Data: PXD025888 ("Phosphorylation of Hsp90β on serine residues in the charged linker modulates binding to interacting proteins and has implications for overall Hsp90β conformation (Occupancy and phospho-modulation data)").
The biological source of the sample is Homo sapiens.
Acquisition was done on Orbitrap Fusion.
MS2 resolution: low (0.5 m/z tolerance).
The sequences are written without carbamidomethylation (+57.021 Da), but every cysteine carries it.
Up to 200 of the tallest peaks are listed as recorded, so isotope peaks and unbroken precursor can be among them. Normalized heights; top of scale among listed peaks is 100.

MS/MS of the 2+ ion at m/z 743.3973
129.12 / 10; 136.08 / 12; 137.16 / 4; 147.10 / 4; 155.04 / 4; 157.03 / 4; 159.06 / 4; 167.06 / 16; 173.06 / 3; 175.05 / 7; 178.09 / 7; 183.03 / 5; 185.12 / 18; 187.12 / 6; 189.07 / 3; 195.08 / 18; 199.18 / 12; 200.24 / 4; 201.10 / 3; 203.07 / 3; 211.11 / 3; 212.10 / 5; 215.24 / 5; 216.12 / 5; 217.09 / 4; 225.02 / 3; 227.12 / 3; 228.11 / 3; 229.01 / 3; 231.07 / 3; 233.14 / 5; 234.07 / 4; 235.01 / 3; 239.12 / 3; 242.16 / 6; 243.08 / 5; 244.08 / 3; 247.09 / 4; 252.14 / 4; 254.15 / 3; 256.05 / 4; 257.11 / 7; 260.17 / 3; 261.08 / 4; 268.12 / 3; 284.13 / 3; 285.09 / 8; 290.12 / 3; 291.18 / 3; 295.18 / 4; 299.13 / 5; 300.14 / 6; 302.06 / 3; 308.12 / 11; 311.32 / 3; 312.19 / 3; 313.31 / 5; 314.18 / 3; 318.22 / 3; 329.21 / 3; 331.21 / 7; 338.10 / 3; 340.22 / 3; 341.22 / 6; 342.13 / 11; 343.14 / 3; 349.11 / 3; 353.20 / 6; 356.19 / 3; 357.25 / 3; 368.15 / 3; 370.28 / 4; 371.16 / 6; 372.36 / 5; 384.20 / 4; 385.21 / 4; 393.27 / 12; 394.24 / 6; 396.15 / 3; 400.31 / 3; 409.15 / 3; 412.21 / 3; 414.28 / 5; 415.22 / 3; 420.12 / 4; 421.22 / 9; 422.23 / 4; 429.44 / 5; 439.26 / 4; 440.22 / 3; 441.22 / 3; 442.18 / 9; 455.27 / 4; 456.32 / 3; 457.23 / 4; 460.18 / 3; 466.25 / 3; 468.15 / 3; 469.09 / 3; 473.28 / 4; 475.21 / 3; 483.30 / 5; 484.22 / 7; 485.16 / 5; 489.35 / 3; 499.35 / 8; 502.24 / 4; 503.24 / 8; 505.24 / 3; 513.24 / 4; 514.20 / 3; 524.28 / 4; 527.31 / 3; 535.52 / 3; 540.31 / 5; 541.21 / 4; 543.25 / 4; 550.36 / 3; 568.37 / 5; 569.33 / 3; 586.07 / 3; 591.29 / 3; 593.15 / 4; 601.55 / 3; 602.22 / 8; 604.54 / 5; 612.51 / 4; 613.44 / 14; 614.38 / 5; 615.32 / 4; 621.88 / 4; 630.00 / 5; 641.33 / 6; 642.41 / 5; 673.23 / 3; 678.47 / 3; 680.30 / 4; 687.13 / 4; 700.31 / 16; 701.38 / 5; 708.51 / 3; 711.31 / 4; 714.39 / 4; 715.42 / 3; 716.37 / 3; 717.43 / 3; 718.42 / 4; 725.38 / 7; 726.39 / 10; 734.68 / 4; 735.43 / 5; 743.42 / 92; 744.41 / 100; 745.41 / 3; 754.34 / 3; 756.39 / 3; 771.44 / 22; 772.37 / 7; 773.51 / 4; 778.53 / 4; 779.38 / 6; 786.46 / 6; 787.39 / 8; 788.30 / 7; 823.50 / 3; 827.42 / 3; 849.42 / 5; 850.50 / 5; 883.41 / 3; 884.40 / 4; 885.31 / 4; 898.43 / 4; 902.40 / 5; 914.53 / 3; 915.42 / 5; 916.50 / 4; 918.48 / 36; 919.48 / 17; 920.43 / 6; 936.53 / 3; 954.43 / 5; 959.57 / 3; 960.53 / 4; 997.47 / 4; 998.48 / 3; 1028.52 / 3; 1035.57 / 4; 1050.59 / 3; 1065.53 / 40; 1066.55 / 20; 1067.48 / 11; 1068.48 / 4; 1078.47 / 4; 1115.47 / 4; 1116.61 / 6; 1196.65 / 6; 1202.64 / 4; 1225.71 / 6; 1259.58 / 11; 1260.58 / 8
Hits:
* IIGHFFASQTAQR(+10) - 0.99
Calculated monoisotopic mass: 1484.7764 Da | Intensity explained: 25% | Measured neutral mass: 1484.780 Da | Residues whose order the peaks leave open: Q9-T10, A11-Q12
Ion assignments:
y1 +R(+10)	185.12
y3 +AQ	384.20
y5 +QT	613.44
y6 +S	700.31
y7 +A	771.44
y8 +F	918.48
y9 +F	1065.53
y10 +H	1202.64
y11 +G	1259.58
b2 +II	227.12
b3 +G	284.13
b4 +H	421.22
b5 +F	568.37
b6 +F	715.42
b7 +A	786.46
y1-H2O	167.06
y2-H2O	295.18
y4-NH3	468.15
b5-H2O	550.36
a2	199.18
a4	393.27
a5	540.31
y5 M+1	614.38
y6 M+1	701.38
y7 M+1	772.37
y8 M+1	919.48
y9 M+1	1066.55
y11 M+1	1260.58